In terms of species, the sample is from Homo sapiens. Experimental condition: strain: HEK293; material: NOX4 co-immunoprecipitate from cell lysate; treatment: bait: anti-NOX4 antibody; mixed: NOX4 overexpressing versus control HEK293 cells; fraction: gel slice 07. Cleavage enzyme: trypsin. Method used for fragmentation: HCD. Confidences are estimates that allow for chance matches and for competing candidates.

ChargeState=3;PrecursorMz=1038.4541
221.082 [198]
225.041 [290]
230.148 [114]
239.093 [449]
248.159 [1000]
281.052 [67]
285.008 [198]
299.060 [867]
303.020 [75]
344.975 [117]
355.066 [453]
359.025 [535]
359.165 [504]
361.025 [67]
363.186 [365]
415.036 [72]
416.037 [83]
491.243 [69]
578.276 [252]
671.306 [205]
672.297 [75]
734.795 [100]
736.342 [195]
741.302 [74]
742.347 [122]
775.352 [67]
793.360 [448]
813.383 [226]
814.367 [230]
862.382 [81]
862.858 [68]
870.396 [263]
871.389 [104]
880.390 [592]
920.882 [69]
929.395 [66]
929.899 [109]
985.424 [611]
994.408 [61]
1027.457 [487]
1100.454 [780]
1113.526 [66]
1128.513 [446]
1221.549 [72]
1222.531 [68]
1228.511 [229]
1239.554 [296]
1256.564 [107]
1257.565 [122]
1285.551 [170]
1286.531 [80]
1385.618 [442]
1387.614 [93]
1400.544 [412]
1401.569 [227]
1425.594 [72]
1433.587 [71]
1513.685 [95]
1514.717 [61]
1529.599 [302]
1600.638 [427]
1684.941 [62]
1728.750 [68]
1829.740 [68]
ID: DSRPSQAAGDN[Deamidated]QGDEAKEQTFSGGTSQDTK [98%]
Mods: deamidation on N11 | Precursor error: -1.6 ppm | Cleavages seen: 23 of 29 | Protein's organism: Homo sapiens | Precursor neutral mass: 3112.340 Da | Order not fixed by the main ion series: D1-R3, P4-Q6, G24-T25, T29-K30
Marked peaks: y2-H2O+ (230.148), y2+ (248.159), b3+ (359.165), y3+ (363.186), y4+ (491.243), y5+ (578.276), b6+ (671.306), y7+ (736.342), b7+ (742.347), y8-H2O+ (775.352), y8+ (793.360), b8+ (813.383), y9-H2O+ (862.382), b9+ (870.396), y9+ (880.390), b18-NH3++ (920.882), b18++ (929.395), b18++ M+1 (929.899), b10+ (985.424), y10+ (1027.457), b11+ (1100.454), y11+ (1128.513), b12+ (1228.511), y12-NH3+ (1239.554), y12+ (1256.564), y12+ M+1 (1257.565), b13+ (1285.551), y13+ (1385.618), b14+ (1400.544), b28++ (1433.587), y14+ (1513.685), b15+ (1529.599), b16+ (1600.638), b17+ (1728.750)